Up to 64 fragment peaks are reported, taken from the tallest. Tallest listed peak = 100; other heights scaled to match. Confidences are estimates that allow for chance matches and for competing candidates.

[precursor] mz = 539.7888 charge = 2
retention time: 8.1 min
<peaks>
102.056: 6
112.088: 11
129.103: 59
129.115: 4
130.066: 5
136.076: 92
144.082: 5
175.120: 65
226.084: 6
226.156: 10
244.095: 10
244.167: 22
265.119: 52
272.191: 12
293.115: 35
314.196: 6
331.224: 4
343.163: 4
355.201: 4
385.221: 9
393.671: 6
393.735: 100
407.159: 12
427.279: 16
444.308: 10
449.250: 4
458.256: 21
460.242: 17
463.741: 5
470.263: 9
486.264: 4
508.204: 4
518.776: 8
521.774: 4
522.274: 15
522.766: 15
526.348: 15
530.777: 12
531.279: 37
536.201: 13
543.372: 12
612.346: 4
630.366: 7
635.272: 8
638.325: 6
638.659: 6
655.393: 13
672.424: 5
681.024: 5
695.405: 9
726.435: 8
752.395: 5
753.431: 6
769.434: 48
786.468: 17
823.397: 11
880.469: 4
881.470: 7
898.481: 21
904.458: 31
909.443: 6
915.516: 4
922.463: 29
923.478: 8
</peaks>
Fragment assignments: 102.056 E immonium | 112.088 R-NH3 immonium | 129.115 R immonium | 136.076 Y immonium | 175.120 y1+ | 226.084 internal EN-H2O | 244.095 internal EN | 265.119 a2+ | 272.191 y4++ | 293.115 b2+ | 314.196 y2-NH3+ | 331.224 y2+ | 343.163 internal NEV | 385.221 y6-NH3++ | 393.735 y6++ | 407.159 b3+ | 427.279 y3-NH3+ | 444.308 y3+ | 449.250 y7-H2O++ | 458.256 y7++ | 508.204 a4+ | 526.348 y4-NH3+ | 530.777 p-H2O++ | 531.279 p-NH3++ | 536.201 b4+ | 543.372 y4+ | 635.272 b5+ | 655.393 y5-NH3+ | 672.424 y5+ | 769.434 y6-NH3+ | 786.468 y6+ | 898.481 y7-NH3+ | 904.458 b7+ | 915.516 y7+
Best match: YENEVIRR
Match probability: 99%
Formula: C46H75N15O15; Monoisotopic mass: 1077.5567 Da; Precursor error: +5.9 ppm; Explained intensity: 70%; Bonds covered: 7 of 7; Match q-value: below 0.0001; Source protein: Large ribosomal subunit protein uL6 (rplF, A0A8S0XAN4); Species: Acididesulfobacillus acetoxydans; Measured neutral mass: 1077.563 Da; Order not fixed by the main ion series: none

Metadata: Sample from Acididesulfobacillus acetoxydans. Experimental condition: strain: DSM 29876; material: cells; medium: anoxic basal medium with glycerol and yeast extract; time: mid-exponential phase; treatment: nitrate as electron acceptor (20 mM nitrate). Proteolysis was carried out with trypsin. These are HCD spectra acquired on Orbitrap Exploris 480.